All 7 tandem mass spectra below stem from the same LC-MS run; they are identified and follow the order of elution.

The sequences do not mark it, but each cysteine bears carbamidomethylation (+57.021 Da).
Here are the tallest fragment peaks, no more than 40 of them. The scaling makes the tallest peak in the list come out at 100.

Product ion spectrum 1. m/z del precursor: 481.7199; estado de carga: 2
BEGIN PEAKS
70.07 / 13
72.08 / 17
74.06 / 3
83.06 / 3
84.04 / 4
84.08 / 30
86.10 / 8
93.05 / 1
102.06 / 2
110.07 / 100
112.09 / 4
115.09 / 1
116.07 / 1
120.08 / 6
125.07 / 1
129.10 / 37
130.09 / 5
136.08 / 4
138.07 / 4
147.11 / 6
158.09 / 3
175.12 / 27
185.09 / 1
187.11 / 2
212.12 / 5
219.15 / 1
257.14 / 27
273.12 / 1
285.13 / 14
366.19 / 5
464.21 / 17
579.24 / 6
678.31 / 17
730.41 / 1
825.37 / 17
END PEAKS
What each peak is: 72.08 imm. V; 110.07 imm. H; 112.09 imm. R-NH3; 120.08 imm. F; 158.09 y1-NH3+; 175.12 y1+; 257.14 a2+; 273.12 y2-NH3+; 285.13 b2+; 366.19 b3-H2O+; 464.21 y4+; 579.24 y5+; 678.31 y6+; 825.37 y7+
ID: HFVDSSDR - 99%
Modifications: none | Bonds covered: 5 of 7

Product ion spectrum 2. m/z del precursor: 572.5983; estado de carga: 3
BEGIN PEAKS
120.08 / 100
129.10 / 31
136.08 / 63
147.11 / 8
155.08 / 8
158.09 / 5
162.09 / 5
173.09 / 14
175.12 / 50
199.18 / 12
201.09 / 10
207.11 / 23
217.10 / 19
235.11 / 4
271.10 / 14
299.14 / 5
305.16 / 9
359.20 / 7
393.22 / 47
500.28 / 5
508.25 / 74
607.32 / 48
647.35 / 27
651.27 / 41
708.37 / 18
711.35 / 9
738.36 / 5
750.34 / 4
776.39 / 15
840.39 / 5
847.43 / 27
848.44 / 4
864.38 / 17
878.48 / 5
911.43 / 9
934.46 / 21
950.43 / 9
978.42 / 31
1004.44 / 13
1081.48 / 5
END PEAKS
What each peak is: 120.08 imm. F; 136.08 imm. Y; 158.09 y1-NH3+; 175.12 y1+; 305.16 y2-NH3+; 393.22 y3+; 508.25 y4+; 607.32 y5+; 651.27 b5+; 738.36 y6+; 750.34 b6+; 864.38 b8+; 950.43 a9+; 978.42 b9+
ID: TYRDDVGGNMVDAFR - 99%
Modifications: none | Bonds covered: 8 of 14 | Protein: AP-2 complex subunit mu (AP2M, O23140)

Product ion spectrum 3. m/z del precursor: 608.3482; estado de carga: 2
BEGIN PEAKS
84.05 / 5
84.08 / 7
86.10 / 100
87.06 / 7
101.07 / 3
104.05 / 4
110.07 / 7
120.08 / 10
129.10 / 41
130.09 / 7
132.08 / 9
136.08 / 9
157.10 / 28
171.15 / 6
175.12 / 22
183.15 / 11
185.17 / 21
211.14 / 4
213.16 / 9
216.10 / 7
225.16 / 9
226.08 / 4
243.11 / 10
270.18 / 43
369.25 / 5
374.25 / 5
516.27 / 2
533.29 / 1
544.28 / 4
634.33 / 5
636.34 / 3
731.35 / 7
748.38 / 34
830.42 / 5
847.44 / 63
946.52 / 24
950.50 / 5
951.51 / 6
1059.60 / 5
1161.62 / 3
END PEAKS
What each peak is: 86.10 imm. L/I; 87.06 imm. N; 104.05 imm. M; 129.10 a2+; 157.10 b2+; 175.12 y1+; 185.17 internal-VL-CO; 213.16 internal-VL; 216.10 internal-NT; 270.18 b3+; 369.25 b4+; 533.29 y4+; 634.33 y5+; 731.35 y6-NH3+; 748.38 y6+; 830.42 y7-NH3+; 847.44 y7+; 946.52 y8+; 1059.60 y9+
ID: GVLVVNTNLMR - 99%
Modifications: none | Bonds covered: 7 of 10

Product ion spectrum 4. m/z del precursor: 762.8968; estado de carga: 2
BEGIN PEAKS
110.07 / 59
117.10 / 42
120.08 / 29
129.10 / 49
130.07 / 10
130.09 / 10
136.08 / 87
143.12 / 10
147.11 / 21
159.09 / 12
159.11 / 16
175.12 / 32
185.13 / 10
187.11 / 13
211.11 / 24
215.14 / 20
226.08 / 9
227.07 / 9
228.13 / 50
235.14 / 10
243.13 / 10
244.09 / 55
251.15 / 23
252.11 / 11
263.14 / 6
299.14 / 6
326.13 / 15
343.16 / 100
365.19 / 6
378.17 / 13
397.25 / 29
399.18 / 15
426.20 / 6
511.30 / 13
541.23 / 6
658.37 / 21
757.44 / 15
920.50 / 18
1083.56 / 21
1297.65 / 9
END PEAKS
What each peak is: 110.07 imm. H; 120.08 imm. F; 129.10 y1-H2O+; 130.09 y1-NH3+; 136.08 imm. Y; 147.11 y1+; 211.11 b2-NH3+; 228.13 b2+; 235.14 internal-VY-CO; 244.09 internal-QD; 251.15 internal-HL; 252.11 internal-NH; 263.14 internal-VY; 326.13 b3-NH3+; 343.16 b3+; 378.17 internal-DVY; 397.25 y3+; 399.18 internal-FNH; 426.20 internal-VYY; 511.30 y4+; 541.23 internal-DVYY; 658.37 y5+; 757.44 y6+; 920.50 y7+; 1083.56 y8+; 1297.65 y10+
ID: VQDVYYVFNHLK - 99%
Modifications: none | Bonds covered: 9 of 11

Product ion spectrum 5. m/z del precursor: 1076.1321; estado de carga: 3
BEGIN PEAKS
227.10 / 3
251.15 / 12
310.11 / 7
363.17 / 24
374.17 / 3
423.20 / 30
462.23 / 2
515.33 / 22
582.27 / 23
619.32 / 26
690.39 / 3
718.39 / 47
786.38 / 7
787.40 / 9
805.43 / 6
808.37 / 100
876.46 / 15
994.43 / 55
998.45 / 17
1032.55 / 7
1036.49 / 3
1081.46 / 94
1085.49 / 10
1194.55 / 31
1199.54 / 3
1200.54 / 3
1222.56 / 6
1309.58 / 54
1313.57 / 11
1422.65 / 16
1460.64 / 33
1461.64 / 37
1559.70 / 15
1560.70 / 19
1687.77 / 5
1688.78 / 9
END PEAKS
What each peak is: 227.10 internal-EP; 251.15 b2+; 310.11 internal-HGD; 374.17 internal-PEF; 423.20 b4+; 582.27 y4+; 619.32 b6+; 690.39 a7+; 718.39 b7+; 805.43 b8+; 808.37 y6+; 876.46 b9+; 994.43 y8+; 1036.49 b10+; 1081.46 y9+; 1194.55 y10+; 1222.56 b12+; 1309.58 b13+; 1422.65 y12+
ID: IHGDPVVSACADSGCDYLDISGEPEFMER - 99%
Modifications: only the fixed ones | Bonds covered: 15 of 28

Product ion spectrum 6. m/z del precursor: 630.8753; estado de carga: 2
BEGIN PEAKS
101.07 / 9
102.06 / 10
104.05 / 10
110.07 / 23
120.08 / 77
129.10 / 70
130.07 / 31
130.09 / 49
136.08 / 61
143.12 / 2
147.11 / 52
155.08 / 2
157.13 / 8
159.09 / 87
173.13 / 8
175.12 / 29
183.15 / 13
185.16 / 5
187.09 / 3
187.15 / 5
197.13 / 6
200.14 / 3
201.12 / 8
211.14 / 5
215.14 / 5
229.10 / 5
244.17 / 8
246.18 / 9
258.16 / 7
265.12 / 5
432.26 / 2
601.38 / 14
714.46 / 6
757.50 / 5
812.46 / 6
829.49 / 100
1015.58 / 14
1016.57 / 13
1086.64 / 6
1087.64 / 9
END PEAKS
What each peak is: 120.08 imm. F; 129.10 y1-H2O+; 130.09 y1-NH3+; 147.11 y1+; 159.09 imm. W; 246.18 y2+; 432.26 y3+; 601.38 b5+; 714.46 b6+; 812.46 b7-NH3+; 829.49 b7+; 1015.58 b8+; 1086.64 y9-H2O+
ID: RIFALLDWVK - 99%
Modifications: none | Bonds covered: 5 of 9

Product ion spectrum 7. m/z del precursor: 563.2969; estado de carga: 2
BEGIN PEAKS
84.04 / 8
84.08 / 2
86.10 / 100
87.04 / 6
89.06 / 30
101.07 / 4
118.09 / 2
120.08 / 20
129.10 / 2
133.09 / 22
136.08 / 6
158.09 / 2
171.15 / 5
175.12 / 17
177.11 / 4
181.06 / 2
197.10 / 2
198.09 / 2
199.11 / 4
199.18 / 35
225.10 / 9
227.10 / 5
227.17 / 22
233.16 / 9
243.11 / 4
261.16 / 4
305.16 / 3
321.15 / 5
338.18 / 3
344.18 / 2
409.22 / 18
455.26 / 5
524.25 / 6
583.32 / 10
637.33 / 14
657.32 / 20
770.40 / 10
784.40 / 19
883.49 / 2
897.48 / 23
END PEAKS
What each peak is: 84.04 imm. Q-NH3; 86.10 imm. L/I; 101.07 a1+; 120.08 imm. F; 158.09 y1-NH3+; 175.12 y1+; 225.10 b2-H2O+; 243.11 b2+; 305.16 y2-NH3+; 338.18 b3-H2O+; 657.32 y5+; 770.40 y6+; 883.49 y7+
ID: QNLLGFMFR - 99%
Modifications: none | Bonds covered: 4 of 8
Probably co-isolated: LLLFLDAYR (2+), giving 227.17 b2+; 409.22 y3+; 524.25 y4+; 637.33 y5+; 784.40 y6+; 897.48 y7+

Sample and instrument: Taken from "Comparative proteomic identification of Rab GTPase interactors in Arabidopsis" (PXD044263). Organism(s): Arabidopsis thaliana. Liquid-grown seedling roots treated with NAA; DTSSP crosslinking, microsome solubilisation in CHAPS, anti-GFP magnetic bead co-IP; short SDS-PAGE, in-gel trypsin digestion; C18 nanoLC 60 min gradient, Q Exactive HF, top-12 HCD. Conditions of this sample: strain: Col-0; material: roots; treatment: naphthyl acetic acid; dose: 5 µM; time: 3 days after treatment (17 days growth); medium: 0.3x Murashige and Skoog, 1% sucrose, liquid; extract: anti-GFP co-immunoprecipitation of crosslinked microsomes. Digestion of the proteins employed trypsin.